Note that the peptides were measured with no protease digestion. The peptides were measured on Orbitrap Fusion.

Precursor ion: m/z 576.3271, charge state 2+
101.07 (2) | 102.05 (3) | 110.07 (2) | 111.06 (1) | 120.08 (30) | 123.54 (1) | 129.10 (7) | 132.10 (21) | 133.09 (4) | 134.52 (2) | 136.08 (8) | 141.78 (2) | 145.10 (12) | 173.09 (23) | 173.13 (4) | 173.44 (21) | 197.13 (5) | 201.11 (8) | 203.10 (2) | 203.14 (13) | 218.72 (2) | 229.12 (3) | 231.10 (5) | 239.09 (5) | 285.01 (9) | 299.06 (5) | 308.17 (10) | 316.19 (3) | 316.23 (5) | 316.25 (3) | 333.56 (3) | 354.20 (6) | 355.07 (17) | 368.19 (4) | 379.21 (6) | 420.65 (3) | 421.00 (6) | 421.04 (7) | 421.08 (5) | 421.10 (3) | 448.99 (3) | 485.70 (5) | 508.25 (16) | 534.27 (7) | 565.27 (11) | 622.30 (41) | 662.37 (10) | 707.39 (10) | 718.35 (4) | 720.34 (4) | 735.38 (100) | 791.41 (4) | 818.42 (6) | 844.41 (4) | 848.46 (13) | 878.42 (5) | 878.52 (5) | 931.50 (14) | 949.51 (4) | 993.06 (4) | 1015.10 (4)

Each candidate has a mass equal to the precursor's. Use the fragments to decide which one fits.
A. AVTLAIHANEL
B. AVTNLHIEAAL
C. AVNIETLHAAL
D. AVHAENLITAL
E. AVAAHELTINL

AVHAENLITAL, listed as D. Matches among the b and y ions: 1 for A, 3 for B, 3 for C, 10 for D and 1 for E.

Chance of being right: 99%
Marked peaks: 102.05 = imm E, 110.07 = imm H, 132.10 = y(1)+, 145.10 = int. TA-CO, 173.09 = int. TA, 203.14 = y(2)+, 308.17 = b(3)+, 368.19 = b(7)++, 379.21 = b(4)+, 508.25 = b(5)+, 622.30 = b(6)+, 707.39 = a(7)+, 718.35 = b(7)-NH3+, 735.38 = b(7)+, 848.46 = b(8)+, 931.50 = b(9)-H2O+, 949.51 = b(9)+